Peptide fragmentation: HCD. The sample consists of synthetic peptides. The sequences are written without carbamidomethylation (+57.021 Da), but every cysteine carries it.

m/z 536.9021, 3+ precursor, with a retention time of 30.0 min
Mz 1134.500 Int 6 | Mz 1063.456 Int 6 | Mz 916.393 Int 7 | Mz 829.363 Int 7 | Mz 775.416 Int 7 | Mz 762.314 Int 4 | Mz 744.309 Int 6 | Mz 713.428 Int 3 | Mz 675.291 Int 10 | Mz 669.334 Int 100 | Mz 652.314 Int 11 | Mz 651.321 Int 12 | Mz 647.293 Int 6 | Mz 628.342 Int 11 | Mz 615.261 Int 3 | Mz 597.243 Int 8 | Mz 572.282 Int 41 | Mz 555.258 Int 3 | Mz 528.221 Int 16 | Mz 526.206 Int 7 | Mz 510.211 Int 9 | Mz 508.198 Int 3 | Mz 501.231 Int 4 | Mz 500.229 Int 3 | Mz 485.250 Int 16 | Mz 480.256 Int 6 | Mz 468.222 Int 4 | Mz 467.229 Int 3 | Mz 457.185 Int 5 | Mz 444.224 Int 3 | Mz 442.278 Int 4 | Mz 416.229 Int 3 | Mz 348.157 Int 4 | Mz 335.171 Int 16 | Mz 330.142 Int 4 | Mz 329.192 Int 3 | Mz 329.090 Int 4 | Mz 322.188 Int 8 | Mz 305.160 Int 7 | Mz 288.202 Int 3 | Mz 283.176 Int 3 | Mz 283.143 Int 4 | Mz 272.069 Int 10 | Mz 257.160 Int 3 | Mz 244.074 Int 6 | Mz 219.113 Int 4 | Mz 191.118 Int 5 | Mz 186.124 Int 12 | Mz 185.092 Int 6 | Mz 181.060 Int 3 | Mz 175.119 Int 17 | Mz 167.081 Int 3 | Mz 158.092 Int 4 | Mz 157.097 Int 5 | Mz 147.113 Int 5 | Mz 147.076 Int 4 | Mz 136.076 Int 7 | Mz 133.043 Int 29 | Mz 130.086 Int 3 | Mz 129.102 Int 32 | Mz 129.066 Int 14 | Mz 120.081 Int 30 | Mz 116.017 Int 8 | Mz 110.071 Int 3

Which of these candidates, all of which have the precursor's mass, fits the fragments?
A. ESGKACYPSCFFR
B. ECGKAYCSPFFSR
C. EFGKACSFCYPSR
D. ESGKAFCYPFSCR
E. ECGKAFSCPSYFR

Best fit: E
b and y ions matched to peaks: 2 for A, 3 for B, 3 for C, 2 for D and 10 for E.

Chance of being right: 99%
What each peak is:
120.08 immonium F
133.04 immonium C(cam)
136.08 immonium Y
157.10 int(PS-28)
158.09 y1-17
167.08 int(PS-18)
175.12 y1
185.09 int(PS)
186.12 int(GK)
191.12 int(AF-28)
219.11 int(AF)
257.16 int(GKA)
272.07 b2-18
305.16 y2-17
322.19 y2
329.09 b3-18
330.14 int(PSY-18)
335.17 y5(2+)
348.16 int(PSY)
457.19 b4-18
468.22 y3-17
485.25 y3
510.21 b9-18(2+)
528.22 b5-18
555.26 y4-17
572.28 y4
651.32 y5-18
652.31 y5-17
669.33 y5
675.29 b6-18
829.36 y6
916.39 y7
1063.46 y8
1134.50 y9